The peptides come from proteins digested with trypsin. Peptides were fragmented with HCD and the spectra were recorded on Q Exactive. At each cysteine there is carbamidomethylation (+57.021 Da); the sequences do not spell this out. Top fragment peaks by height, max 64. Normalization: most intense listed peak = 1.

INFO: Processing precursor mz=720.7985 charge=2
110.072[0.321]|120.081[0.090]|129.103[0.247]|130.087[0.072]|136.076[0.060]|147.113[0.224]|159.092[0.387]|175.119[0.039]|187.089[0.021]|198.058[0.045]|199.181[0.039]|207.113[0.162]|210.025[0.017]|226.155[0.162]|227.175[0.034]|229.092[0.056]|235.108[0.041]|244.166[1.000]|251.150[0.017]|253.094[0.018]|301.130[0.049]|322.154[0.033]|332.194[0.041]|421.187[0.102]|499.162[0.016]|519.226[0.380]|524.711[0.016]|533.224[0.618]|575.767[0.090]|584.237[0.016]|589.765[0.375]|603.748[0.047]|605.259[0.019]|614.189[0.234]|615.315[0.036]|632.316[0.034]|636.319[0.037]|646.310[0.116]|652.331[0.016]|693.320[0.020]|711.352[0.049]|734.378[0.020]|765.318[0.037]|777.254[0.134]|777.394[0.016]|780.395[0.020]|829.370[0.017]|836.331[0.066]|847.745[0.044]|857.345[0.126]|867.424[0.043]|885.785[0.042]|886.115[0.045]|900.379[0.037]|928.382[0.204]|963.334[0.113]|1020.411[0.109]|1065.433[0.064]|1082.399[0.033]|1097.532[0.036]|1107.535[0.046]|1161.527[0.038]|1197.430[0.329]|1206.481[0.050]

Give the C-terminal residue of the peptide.
Residue: lysine (K).

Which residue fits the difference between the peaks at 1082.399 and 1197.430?
The gap equals 115.031 and corresponds to aspartate (D), which has a residue mass of 115.027.

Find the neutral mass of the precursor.
Taking the proton mass 1.00728 off the m/z and then multiplying by 2 gives 1439.582 Da.

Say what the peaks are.
110.072 [Imm-H]; 120.081 [Imm-F]; 129.103 [y1-H2O]; 130.087 [y1-NH3]; 136.076 [Imm-Y]; 147.113 [y1]; 159.092 [Imm-W]; 207.113 [a2]; 226.155 [y2-H2O]; 235.108 [b2]; 244.166 [y2]; 253.094 [int. HD]; 301.130 [int. YH]; 421.187 [b3]; 499.162 [int. HDMD]; 603.748 [y9 2+]; 605.259 [y5]; 836.331 [b6]; 857.345 [y7]; 1020.411 [y8]; 1082.399 [b8]; 1197.430 [b9]; 1206.481 [y9]

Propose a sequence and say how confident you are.
SFWYHDMDDPK 99%

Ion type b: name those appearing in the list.
b2, b3, b6, b8 and b9.

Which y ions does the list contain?
y1, y2, y5, y7, y8 and y9.